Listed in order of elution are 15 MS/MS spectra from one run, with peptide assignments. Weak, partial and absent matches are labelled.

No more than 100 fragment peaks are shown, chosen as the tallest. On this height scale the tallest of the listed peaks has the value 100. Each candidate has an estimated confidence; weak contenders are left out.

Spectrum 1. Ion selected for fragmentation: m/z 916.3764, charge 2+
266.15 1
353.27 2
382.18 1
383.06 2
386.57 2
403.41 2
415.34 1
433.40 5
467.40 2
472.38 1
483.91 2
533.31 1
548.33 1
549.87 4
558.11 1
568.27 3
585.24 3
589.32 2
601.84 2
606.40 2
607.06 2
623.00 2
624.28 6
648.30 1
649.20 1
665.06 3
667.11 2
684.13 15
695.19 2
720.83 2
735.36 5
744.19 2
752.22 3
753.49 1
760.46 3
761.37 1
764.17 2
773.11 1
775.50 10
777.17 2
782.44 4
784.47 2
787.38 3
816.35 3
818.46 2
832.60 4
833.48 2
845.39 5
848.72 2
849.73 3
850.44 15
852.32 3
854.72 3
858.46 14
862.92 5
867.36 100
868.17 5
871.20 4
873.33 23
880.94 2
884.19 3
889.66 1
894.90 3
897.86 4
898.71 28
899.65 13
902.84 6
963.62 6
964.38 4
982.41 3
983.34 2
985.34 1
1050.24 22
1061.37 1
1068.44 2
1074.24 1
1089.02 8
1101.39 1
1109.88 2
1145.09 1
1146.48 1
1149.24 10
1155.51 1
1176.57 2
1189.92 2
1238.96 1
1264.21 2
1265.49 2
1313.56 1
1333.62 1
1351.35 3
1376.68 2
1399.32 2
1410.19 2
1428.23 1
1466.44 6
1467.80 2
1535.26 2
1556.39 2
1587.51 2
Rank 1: S[+79.9663]PTDSDVSLDSEDSGLK
Reliability: medium, 75%
Alternative assignments: SPT[+79.9663]DSDVSLDSEDSGLK (very low, 15%); SPTDS[+79.9663]DVSLDSEDSGLK (very low, 5%)
Fragment matches (top candidate): p-98^2 at 867.36; y10 at 1050.24; b7-98 at 684.13; y8 at 850.44; y11 at 1149.24; y15-18^2 at 775.50; y9 at 963.62; y7 at 735.36; b7 at 782.44; b6-18 at 665.06; b5 at 568.27; b9 at 982.41; b6-98 at 585.24; b4-98 at 383.06; y15^2 at 784.47; b16-98 at 1587.51; b9 13C at 983.34

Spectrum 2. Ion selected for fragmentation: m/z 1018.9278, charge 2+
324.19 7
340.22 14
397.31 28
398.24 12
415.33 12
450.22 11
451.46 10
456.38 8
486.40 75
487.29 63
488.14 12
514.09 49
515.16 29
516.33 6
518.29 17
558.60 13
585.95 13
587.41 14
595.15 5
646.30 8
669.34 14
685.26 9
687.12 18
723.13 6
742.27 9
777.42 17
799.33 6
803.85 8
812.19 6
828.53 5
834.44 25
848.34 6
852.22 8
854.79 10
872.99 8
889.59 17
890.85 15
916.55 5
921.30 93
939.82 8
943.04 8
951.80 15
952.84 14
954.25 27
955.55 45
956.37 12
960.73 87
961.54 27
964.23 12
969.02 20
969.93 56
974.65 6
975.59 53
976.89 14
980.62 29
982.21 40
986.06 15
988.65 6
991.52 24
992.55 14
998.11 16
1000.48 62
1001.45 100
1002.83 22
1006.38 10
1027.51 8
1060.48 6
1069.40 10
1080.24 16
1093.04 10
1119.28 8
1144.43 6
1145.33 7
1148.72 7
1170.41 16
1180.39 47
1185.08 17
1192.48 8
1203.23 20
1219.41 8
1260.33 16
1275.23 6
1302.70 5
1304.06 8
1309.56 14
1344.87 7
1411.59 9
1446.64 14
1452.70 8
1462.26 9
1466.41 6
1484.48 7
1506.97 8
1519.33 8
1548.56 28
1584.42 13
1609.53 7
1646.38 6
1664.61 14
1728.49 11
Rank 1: SATLS[+79.9663]STESTASGMQDEVR
Reliability: low, 45%
Alternative assignments: SATLSS[+79.9663]TESTASGMQDEVR (very low, 30%); SATLSST[+79.9663]ESTASGMQDEVR (very low, 15%)
Fragment matches (top candidate): y8 at 921.30; p-98^2 at 969.93; y18^2 at 975.59; y11 at 1180.39; y7 at 834.44; b12 at 1203.23; y4 at 518.29; y16^2 at 889.59; y6 at 777.42; b13 at 1260.33; y17-98^2 at 890.85; y12 at 1309.56; y15 at 1664.61; y17^2 at 939.82; b15 at 1519.33; y5 at 646.30

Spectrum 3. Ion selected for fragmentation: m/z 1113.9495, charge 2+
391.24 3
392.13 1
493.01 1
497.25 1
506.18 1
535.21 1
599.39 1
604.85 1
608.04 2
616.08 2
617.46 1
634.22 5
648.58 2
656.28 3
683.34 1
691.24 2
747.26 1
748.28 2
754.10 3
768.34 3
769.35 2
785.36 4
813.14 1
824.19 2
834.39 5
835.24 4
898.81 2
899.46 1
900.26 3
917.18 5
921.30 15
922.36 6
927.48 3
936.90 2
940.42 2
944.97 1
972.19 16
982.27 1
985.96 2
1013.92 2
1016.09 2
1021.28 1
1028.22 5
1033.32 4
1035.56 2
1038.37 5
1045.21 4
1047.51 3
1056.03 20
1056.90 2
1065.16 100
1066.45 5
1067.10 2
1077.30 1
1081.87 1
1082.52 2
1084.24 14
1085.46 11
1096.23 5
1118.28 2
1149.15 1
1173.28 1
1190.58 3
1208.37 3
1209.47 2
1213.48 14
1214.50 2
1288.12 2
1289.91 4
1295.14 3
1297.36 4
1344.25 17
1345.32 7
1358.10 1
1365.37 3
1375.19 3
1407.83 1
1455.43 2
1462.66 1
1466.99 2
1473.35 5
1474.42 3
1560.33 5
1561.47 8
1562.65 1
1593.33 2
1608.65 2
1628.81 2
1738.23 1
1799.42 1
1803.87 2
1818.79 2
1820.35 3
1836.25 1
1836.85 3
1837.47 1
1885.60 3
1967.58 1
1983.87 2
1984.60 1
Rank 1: SVAS[+79.9663]NQSEMEYSSLQDM[+15.9949]PK
Reliability: medium, 70%
Alternative assignments: S[+79.9663]VASNQSEMEYSSLQDM[+15.9949]PK (very low, 25%)
Fragment matches (top candidate): p-98^2 at 1065.16; y11 at 1344.25; y17-98^2 at 972.19; y8 at 921.30; y9 at 1084.24; y10 at 1213.48; y11 13C at 1345.32; y8 13C at 922.36; y13 at 1560.33; y5 at 634.22; y9-18 at 1066.45; y7 at 834.39; y12 at 1473.35; b10-98 at 1045.21; b8-98 at 785.36; b12-18 at 1375.19; b17-98 at 1885.60; y3 at 391.24; y12 13C at 1474.42; b7-98 at 656.28; b11-98 at 1208.37; b7 at 754.10; a12 at 1365.37; b14 at 1593.33; y10 13C at 1214.50; b11-98 13C at 1209.47

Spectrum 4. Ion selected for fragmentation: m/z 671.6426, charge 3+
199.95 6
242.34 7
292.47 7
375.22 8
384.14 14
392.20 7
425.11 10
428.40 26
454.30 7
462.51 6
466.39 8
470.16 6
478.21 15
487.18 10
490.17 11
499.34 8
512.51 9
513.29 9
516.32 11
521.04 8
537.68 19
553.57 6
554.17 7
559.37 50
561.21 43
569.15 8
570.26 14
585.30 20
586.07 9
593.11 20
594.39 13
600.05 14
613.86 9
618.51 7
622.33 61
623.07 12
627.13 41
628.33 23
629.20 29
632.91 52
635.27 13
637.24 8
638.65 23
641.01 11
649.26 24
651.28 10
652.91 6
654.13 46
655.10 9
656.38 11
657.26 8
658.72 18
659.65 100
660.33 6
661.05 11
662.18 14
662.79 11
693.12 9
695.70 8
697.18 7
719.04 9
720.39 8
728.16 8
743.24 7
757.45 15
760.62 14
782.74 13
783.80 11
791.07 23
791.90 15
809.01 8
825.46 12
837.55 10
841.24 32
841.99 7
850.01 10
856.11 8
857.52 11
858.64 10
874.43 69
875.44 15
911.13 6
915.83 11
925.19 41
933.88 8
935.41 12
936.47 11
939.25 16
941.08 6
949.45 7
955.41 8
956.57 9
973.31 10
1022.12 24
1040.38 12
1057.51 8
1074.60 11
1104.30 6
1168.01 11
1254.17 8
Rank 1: SNSLS[+79.9663]EQLTVNSNPDTVK
Reliability: medium, 65%
Alternative assignments: S[+79.9663]NSLSEQLTVNSNPDTVK (very low, 15%); SNS[+79.9663]LSEQLTVNSNPDTVK (very low, 15%)
Fragment matches (top candidate): y8 at 874.43; y5 at 559.37; b10-18^2 at 561.21; b17-18^2 at 925.19; b11^2 at 627.13; b8-98 at 841.24; y10^2 at 537.68; y12^2 at 658.72; b8 at 939.25; y8 13C at 875.44; y14-98^2 at 757.45; b4-18 at 384.14; b10^2 at 570.26; y11^2 at 594.39; b9 at 1040.38; y16-98^2 or y8-17 at 857.52; y10 at 1074.60; y9^2 at 487.18; y9 at 973.31; b13-18^2 at 719.04; b17^2 at 933.88; b13^2 or b7-98 at 728.16; y10-17 at 1057.51; b5 at 569.15; b11-18^2 at 618.51

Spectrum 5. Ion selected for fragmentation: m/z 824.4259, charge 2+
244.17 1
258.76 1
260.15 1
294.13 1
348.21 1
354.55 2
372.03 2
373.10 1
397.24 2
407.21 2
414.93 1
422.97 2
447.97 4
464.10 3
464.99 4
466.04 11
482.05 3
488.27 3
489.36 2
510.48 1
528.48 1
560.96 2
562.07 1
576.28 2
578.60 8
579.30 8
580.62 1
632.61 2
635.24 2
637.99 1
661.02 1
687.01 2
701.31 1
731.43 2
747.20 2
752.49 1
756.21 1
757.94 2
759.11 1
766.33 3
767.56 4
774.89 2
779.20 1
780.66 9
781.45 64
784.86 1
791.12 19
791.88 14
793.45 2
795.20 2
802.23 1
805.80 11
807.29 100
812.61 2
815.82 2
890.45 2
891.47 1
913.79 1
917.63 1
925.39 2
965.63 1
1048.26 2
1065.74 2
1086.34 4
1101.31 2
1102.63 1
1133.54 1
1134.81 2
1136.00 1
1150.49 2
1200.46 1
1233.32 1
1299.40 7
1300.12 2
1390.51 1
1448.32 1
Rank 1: TLVHT[+79.9663]VSVAVIDGTR
Reliability: very low, 35%
Alternative assignments: T[+79.9663]LVHTVSVAVIDGTR (very low, 30%); TLVHTVS[+79.9663]VAVIDGTR (very low, 20%)
Fragment matches (top candidate): y4 at 447.97; b9-98 at 890.45; y8-18 at 812.61; b11-98 at 1102.63; b9-98 13C at 891.47

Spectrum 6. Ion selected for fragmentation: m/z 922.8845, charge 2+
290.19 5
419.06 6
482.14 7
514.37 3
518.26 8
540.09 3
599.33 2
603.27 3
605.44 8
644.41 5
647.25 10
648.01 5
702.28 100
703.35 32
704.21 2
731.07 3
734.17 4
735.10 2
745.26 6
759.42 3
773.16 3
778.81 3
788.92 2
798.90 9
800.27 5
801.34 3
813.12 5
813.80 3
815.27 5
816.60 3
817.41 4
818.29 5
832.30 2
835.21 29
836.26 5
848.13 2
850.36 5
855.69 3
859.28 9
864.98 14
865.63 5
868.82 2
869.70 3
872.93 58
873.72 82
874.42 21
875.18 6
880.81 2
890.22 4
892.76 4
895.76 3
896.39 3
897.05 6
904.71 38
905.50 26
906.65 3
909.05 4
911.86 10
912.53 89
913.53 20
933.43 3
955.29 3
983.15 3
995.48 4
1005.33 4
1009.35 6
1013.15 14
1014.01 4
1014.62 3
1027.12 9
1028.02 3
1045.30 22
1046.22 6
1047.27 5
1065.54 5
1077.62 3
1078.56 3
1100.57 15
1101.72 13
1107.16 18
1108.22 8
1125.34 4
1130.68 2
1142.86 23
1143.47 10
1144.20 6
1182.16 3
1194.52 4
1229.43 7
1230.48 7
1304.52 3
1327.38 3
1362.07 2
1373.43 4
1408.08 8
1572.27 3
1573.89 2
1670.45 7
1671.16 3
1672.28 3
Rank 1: MADS[+79.9663]MESTPLPSVEDR
Reliability: high, 99%
Fragment matches: y6 at 702.28; y8 at 912.53; p-98^2 at 873.72; y6 13C at 703.35; b8-98 at 835.21; b10-98 at 1045.30; y8 13C at 913.53; y10 at 1100.57; y10 13C at 1101.72; b10 at 1143.47; b6-98 at 647.25; y4 at 518.26; y5 at 605.44; b12-98 at 1229.43; b10-98 13C at 1046.22; b6 at 745.26; y3 at 419.06; b8-98 13C at 836.26; y9-18 at 995.48; b7-98 at 734.17; b10-18 at 1125.34; b8 at 933.43; b7 at 832.30

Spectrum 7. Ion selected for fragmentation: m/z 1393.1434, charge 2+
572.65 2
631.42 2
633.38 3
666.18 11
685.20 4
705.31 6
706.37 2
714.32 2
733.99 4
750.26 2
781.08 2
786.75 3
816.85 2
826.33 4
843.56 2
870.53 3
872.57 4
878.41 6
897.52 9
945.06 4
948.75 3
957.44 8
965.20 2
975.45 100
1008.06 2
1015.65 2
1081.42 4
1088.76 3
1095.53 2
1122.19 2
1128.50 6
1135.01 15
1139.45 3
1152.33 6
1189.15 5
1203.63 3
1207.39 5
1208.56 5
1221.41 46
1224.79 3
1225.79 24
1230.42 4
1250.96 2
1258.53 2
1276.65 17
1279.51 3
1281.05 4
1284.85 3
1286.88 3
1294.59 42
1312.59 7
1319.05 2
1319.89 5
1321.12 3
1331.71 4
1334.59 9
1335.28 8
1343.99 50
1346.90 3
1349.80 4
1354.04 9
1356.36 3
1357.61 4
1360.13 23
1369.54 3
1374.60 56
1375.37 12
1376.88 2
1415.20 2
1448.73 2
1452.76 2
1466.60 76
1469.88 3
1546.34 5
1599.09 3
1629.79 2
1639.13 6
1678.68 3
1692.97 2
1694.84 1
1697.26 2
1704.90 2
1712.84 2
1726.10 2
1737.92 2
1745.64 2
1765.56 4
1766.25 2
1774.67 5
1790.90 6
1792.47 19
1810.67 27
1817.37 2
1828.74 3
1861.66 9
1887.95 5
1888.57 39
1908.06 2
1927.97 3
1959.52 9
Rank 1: AGSGEDPVLAPSGT[+79.9663]PPPSIPPDETFGGR
Reliability: fairly high, 95%
Fragment matches: y9 at 975.45; y14 at 1466.60; p-98^2 at 1343.99; b14-98 at 1221.41; y18 at 1888.57; b19 at 1810.67; y25-18^2 at 1276.65; y22^2 at 1135.01; y6 at 666.18; b10 at 897.52; y19 at 1959.52; y19-98 at 1861.66; y9-18 at 957.44; y8 at 878.41; y18-98 at 1790.90; y17-17 at 1774.67; a8 at 685.20; b12 at 1081.42; y27^2 at 1357.61; b9 at 826.33; y13 at 1369.54; y14-18 at 1448.73; y7 at 781.08; b19-98 at 1712.84

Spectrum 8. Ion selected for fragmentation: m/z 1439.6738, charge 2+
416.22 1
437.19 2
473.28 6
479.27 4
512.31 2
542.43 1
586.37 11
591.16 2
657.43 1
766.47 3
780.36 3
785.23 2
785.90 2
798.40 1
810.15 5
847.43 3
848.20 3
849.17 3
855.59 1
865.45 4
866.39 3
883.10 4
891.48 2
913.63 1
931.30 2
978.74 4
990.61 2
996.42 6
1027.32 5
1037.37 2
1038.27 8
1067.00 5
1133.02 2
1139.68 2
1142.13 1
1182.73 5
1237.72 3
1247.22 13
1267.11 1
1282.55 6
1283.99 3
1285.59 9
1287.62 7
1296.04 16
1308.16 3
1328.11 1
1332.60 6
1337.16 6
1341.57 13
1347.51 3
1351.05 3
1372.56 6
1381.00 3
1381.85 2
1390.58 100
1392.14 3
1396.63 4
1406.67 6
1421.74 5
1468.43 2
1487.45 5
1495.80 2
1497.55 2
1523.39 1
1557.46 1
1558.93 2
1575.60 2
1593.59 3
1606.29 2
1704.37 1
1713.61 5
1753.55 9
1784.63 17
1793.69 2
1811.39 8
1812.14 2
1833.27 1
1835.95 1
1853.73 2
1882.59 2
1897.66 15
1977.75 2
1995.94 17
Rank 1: SAEPLANTVLASET[+79.9663]EEEGNAQALGPTAK
Reliability: medium, 70%
Alternative assignments: SAEPLANTVLAS[+79.9663]ETEEEGNAQALGPTAK (very low, 25%)
Fragment matches (top candidate): p-98^2 at 1390.58; b20-98 or y19 at 1995.94; y18-98 at 1784.63; y25^2 at 1296.04; y25-98^2 at 1247.22; y6 at 586.37; y13 at 1285.59; y5 at 473.28; b10 at 996.42; b9-18 at 865.45; y14-18 at 1396.63; b15 at 1593.59; b8-18 at 766.47; y17-18 at 1793.69; b15-98 at 1495.80; y7 at 657.43; y4 at 416.22

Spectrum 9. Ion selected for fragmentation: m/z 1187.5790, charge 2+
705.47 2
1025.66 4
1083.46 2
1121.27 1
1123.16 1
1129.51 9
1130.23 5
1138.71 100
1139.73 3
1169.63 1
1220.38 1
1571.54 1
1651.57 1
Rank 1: [+42.0106]-S[+79.9663]DGAAEKQSGTPGFLTPPAPVPK
Reliability: very low, 30%
Alternative assignments: [+42.0106]-SDGAAEKQSGT[+79.9663]PGFLTPPAPVPK (very low, 10%); [+42.0106]-SDGAAEKQSGTPGFLT[+79.9663]PPAPVPK (very low, 10%); [+42.0106]-SDGAAEKQS[+79.9663]GTPGFLTPPAPVPK (very low, 5%)
Fragment matches (top candidate): p-98^2 at 1138.71; y21^2 at 1025.66; y7 at 705.47; y22^2 at 1083.46; b16-98 at 1571.54; b16-18 at 1651.57

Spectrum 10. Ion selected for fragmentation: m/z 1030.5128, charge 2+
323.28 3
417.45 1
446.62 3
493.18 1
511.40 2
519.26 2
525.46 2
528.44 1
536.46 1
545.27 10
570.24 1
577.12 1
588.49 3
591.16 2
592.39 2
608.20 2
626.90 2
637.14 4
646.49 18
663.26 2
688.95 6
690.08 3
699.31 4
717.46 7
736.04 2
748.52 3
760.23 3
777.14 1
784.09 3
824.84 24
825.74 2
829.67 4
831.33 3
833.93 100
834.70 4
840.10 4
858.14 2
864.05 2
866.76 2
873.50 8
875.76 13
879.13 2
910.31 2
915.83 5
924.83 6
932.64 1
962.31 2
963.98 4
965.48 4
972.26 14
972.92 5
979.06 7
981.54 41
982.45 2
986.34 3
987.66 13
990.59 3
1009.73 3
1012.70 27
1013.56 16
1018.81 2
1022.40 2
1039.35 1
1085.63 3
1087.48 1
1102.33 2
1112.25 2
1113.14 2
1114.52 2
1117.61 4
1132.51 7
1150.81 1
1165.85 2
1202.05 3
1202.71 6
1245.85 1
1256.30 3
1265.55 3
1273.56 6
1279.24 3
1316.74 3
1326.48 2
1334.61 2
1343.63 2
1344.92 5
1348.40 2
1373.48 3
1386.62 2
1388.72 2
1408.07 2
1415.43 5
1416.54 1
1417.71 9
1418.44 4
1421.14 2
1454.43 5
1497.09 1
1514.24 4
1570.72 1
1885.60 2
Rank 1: VLT[+79.9663]PPQAAGDSILATGANQR
Reliability: high, 99%
Fragment matches: y17^2 at 833.93; p-98^2 at 981.54; y10-18 or b10-18 at 1012.70; y17-18^2 at 824.84; y6 at 646.49; y19-18^2 at 972.26; y18-98^2 at 875.76; y5 at 545.27; b15-98 at 1417.71; b12-98 at 1132.51; y7 at 717.46; y14 at 1344.92; b11 at 1117.61; b14-98 at 1316.74; b5 at 588.49; b13 at 1343.63; b10-98 at 932.64; b13-98 at 1245.85

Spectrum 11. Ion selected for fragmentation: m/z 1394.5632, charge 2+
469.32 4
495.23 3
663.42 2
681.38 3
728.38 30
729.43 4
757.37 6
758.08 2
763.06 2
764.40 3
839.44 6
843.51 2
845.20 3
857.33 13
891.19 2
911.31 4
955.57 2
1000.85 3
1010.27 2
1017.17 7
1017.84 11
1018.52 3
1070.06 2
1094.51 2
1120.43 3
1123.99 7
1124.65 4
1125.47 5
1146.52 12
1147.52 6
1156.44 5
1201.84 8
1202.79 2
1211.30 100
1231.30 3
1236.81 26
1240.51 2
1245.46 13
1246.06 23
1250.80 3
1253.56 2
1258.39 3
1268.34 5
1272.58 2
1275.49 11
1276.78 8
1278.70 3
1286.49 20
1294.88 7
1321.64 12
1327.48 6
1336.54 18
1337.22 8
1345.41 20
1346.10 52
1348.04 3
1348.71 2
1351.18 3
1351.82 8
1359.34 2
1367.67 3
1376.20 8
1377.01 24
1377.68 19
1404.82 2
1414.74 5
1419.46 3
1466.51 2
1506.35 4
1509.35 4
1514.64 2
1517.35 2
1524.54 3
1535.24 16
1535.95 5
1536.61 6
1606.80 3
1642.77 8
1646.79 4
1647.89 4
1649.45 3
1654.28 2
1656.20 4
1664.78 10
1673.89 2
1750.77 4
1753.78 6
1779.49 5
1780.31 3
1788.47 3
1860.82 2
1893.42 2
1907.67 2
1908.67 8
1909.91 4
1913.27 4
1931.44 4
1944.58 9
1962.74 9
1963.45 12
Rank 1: SLS[+79.9663]PGEQTEDEMEEEC[+57.0215]EPEELLK
Reliability: fairly high, 85%
Alternative assignments: SLSPGEQT[+79.9663]EDEMEEEC[+57.0215]EPEELLK (very low, 10%)
Fragment matches (top candidate): y20^2 at 1211.30; y6 at 728.38; b12-98 at 1286.49; p-98^2 at 1345.41; y7 at 857.33; y21-98^2 at 1245.46; y9 at 1146.52; y10 at 1275.49; y13 at 1664.78; b17-98 at 1962.74; y15 at 1908.67; y9 13C at 1147.52; y7-18 at 839.44; b9-98 at 911.31; y13-18 13C at 1647.89; y13-18 at 1646.79; y6 13C at 729.43; b7-98 at 681.38; b11 at 1253.56

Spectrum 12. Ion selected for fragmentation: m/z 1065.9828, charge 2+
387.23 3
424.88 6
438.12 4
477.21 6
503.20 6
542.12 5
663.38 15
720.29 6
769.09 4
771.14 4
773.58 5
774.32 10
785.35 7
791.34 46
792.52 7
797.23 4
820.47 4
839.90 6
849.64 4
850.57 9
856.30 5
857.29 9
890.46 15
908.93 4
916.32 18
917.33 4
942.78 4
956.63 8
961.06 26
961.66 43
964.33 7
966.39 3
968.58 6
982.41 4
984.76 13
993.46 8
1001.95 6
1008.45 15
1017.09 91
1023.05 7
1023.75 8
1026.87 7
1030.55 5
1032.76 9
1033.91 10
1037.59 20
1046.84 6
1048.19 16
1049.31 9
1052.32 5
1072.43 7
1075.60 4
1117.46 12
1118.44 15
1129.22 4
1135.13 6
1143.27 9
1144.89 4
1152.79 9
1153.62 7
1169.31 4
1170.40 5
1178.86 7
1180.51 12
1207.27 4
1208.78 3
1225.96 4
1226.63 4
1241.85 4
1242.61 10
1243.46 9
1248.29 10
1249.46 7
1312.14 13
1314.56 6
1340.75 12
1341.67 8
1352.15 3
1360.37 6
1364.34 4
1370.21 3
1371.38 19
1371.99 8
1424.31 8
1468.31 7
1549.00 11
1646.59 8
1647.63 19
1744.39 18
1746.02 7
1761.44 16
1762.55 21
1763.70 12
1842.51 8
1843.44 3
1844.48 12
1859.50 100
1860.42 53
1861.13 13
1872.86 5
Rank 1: S[+79.9663]LSTNGENMGVAVQYLDPR
Reliability: fairly high, 90%
Alternative assignments: SLS[+79.9663]TNGENMGVAVQYLDPR (very low, 5%)
Fragment matches (top candidate): b17 at 1859.50; p-98^2 at 1017.09; b17 13C at 1860.42; y6 at 791.34; y8 at 961.66; b9-98 at 916.32; y7 at 890.46; y5 at 663.38; b13 at 1340.75; y10 at 1117.46; b13-98 at 1242.61; y6-17 at 774.32; b13-98 13C at 1243.46; b12-98 at 1143.27; b16-98 at 1646.59; b13 13C at 1341.67; b11-98 at 1072.43; y6 13C at 792.52; b8-98 at 785.35; b11 at 1170.40; b6-98 at 542.12; y18^2 at 982.41; b9-98 13C at 917.33; b7 at 769.09; y3 at 387.23

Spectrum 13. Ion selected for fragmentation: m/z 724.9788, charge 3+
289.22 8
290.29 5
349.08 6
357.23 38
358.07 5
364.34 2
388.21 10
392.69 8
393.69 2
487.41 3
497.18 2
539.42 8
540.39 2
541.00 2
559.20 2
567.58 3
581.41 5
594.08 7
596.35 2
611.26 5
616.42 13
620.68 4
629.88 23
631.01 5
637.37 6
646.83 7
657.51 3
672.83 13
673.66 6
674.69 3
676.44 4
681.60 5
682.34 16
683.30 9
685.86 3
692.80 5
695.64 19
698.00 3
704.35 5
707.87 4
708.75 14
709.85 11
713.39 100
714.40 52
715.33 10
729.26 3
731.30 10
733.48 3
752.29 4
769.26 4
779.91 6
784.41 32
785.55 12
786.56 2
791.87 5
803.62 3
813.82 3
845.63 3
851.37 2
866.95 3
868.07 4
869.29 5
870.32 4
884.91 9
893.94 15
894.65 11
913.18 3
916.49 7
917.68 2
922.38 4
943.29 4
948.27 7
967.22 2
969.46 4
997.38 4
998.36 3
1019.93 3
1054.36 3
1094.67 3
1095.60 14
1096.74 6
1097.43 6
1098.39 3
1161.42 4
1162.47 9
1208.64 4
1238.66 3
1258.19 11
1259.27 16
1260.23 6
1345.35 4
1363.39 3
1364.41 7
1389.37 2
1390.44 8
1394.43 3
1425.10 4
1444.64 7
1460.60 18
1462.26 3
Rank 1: AYS[+79.9663]FC[+57.0215]GTVEYMAPEVVNR
Reliability: fairly high, 95%
Fragment matches: y6 at 713.39; y6 13C at 714.40; y6^2 at 357.23; y7 at 784.41; b10^2 at 629.88; b12 at 1460.60; b9 at 1095.60; y5 at 616.42; y7 13C at 785.55; b10 at 1258.19; y3 at 388.21; y2 at 289.22; b9 13C at 1096.74; b5-98 at 611.26; y12^2 at 704.35; b9-98 at 997.38; b7-98 at 769.26; y4 at 487.41; b9-98 13C at 998.36; b11 at 1389.37

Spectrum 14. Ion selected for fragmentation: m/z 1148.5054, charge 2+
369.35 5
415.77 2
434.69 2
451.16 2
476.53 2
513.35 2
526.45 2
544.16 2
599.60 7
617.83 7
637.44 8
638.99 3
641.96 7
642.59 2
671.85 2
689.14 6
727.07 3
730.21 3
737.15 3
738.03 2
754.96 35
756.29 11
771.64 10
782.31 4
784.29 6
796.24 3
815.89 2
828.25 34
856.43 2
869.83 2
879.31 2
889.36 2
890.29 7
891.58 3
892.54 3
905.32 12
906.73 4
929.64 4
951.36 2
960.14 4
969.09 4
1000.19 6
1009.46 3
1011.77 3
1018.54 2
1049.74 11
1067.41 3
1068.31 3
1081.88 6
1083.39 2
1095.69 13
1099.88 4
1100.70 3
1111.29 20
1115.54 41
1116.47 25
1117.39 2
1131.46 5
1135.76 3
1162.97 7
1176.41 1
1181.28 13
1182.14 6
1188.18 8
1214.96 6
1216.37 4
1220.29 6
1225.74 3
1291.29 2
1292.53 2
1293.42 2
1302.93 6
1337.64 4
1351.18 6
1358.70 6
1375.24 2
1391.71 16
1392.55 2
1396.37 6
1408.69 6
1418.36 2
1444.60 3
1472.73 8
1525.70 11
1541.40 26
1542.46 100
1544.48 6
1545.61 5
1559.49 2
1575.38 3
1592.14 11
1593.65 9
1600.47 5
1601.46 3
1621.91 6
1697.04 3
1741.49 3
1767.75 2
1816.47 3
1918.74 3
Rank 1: [-17.0265]-QS[+79.9663]SFEIPDDVPLPAGWEM[+15.9949]AK
Reliability: low, 60%
Alternative assignments: [-17.0265]-QSS[+79.9663]FEIPDDVPLPAGWEM[+15.9949]AK (very low, 35%)
Fragment matches (top candidate): b14-17 at 1542.46; y10 at 1115.54; b6 at 754.96; y15^2 at 828.25; y14 or b14-18 at 1541.40; y10 13C at 1116.47; b12 at 1391.71; b10 at 1181.28; y8 at 905.32; y14^2 at 771.64; b5 at 641.96; b10 13C at 1182.14; y13 at 1444.60; a6 at 727.07; y18^2 at 1009.46; b5-98 at 544.16; b12-98 at 1293.42; b14 at 1559.49; b10-98 at 1083.39; b12 13C at 1392.55

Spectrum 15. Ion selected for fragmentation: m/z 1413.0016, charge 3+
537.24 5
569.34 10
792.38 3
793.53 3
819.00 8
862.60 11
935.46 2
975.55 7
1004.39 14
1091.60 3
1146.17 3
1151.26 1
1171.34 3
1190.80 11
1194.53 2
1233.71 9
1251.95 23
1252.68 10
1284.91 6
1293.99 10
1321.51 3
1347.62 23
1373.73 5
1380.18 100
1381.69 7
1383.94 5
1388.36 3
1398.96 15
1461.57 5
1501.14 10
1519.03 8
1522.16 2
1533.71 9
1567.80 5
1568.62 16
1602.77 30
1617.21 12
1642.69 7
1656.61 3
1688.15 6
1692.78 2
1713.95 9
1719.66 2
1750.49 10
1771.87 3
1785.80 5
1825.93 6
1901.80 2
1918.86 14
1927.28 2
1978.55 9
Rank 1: LAEAPSPAPTPSPTPLEDFGLQTSAS[+79.9663]PGRLS[+79.9663]PDFVEELR
Reliability: very low, 25%
Alternative assignments: LAEAPSPAPTPS[+79.9663]PTPLEDFGLQTSASPGRLS[+79.9663]PDFVEELR (very low, 15%); LAEAPSPAPTPSPTPLEDFGLQTS[+79.9663]AS[+79.9663]PGRLSPDFVEELR (very low, 5%); LAEAPSPAPTPSPTPLEDFGLQTS[+79.9663]ASPGRLS[+79.9663]PDFVEELR (very low, 5%)
Fragment matches (top candidate): p-98^3 at 1380.18; y29-98^2 at 1602.77; b31-98^2 at 1568.62; b28^2 at 1398.96; y8 at 1004.39; b19 at 1918.86; b31^2 or b32-98^2 at 1617.21; y31^2 at 1750.49; b6 at 569.34; y34^3 at 1252.68; y21^2 at 1233.71; b30^2 at 1533.71; y29-18^2 at 1642.69; y33-18^2 at 1825.93; y33-98^2 at 1785.80; y9-98^2 at 537.24; b27-98^2 at 1321.51; b18 at 1771.87; a12 at 1091.60; y9 at 1171.34; y6 at 792.38; b10 at 935.46

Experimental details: The biological material was derived from Mus musculus. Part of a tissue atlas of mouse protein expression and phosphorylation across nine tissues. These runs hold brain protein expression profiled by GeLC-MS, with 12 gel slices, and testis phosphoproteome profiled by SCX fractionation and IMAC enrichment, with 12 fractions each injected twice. Tissue protein extracts separated by SDS-PAGE (65 µg), gel slices digested in-gel with trypsin; phosphopeptides enriched by SCX fractionation and IMAC; LC-MS/MS on LTQ-Velos-Orbitrap. Experimental condition: run type: fraction series; material: testis; extract: phosphopeptides, SCX-IMAC enrichment; fraction: 3. Cleaved with trypsin. Precursor fragmentation: CID. Low-resolution MS/MS; allow 0.5 m/z on fragment masses.